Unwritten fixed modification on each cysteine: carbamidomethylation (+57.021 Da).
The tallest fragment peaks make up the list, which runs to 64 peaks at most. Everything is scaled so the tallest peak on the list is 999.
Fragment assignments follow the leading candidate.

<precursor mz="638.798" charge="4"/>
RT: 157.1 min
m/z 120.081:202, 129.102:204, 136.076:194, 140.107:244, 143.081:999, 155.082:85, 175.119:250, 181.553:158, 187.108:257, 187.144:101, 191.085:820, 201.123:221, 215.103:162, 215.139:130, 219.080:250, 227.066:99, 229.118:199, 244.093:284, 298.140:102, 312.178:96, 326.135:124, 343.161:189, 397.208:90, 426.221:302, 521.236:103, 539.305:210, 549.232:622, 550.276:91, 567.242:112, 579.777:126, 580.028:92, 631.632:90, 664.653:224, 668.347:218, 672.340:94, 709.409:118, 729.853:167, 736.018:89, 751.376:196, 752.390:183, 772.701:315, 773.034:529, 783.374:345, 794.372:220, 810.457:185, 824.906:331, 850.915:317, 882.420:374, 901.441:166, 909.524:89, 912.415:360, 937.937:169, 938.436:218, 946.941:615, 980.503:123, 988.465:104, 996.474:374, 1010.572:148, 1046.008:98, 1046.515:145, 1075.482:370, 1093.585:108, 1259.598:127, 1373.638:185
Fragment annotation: y1 +R at 175.119 | y2 +H at 312.178 | y3 +N at 426.221 | y4 +I at 539.305 | y5 +E at 668.347 | y6 +D at 783.374 | y7 +E at 912.415 | y8 +Y at 1075.482 | y9 +K(+56.03) at 1259.598 | y10 +N at 1373.638 | y11^2 +K at 751.376 | y12^2 +F at 824.906 | y12^3 at 550.276 | y13^2 +D at 882.420 | y14^2 +E at 946.941 | y14^3 at 631.632 | y15^2 +V at 996.474 | y15^3 at 664.653 | y16^2 +V at 1046.008 | y17^3 +D at 736.018 | b2 +SM at 219.080 | y14-H2O^2 at 937.937 | y14-NH3^2 at 938.436 | a2 at 191.085 | internal DV-CO at 187.108 | internal VE-CO at 201.123 | internal DV at 215.103 | internal VE at 229.118 | internal QD at 244.093 | internal QDV at 343.161 | F immonium at 120.081 | Y immonium at 136.076 | y16^2+i at 1046.515
Best match: SMQDVVEDFKNK(+56.03)YEDEINHR (leaning) / SMQDVVEDFK(+56.03)NKYEDEINHR (doubtful)
Protein match: Keratin, type II cytoskeletal 7 (KRT7, P08729)
Position in protein: 168-187
Organism: Homo sapiens
Observed mass: 2551.163 Da

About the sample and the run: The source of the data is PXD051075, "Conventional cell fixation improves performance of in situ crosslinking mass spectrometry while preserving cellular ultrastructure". The study covers Escherichia coli and Homo sapiens. Sample details: strain: A549; material: cells; treatment: 4% formaldehyde fixation; dose: 1 mM labeling reagent; time: 30 min labeling; medium: Ham's F-12K with 10% FBS. Protease used: trypsin. The fragmentation method was HCD, and the measurements were made on Orbitrap Eclipse.